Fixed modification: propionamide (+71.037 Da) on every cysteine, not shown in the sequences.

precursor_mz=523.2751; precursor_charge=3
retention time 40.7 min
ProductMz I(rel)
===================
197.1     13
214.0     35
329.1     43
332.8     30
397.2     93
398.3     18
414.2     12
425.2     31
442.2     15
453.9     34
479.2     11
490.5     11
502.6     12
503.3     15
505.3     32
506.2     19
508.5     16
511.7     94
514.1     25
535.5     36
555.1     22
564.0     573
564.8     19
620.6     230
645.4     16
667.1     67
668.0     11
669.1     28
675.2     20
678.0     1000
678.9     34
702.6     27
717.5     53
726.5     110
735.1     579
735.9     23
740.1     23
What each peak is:
214.0,b2
329.1,b3
332.8,y5^2
397.2,y6^2
425.2,b4-NH3
453.9,y7^2
535.5,y8^2
564.0,y9^2
620.6,y10^2
678.0,y11^2
735.1,y12^2
Assignment: VNDLGYLETPYRK
Chance of being right: 0.99
Precursor error: -0.5 ppm
Cleavages seen: 8 of 12

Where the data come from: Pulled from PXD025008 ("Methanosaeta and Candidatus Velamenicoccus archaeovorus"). Recorded for this sample: run type: fraction series; organism: Methanosaeta and Candidatus Velamenicoccus archaeovorus (enrichment culture); material: cells; medium: methanogenic medium with limonene as carbon source; fraction: gel slice 02. The enzyme used for digestion was trypsin. Note that the data were acquired on LTQ Orbitrap Velos with CID fragmentation. Low-resolution MS/MS; allow 0.5 m/z on fragment masses.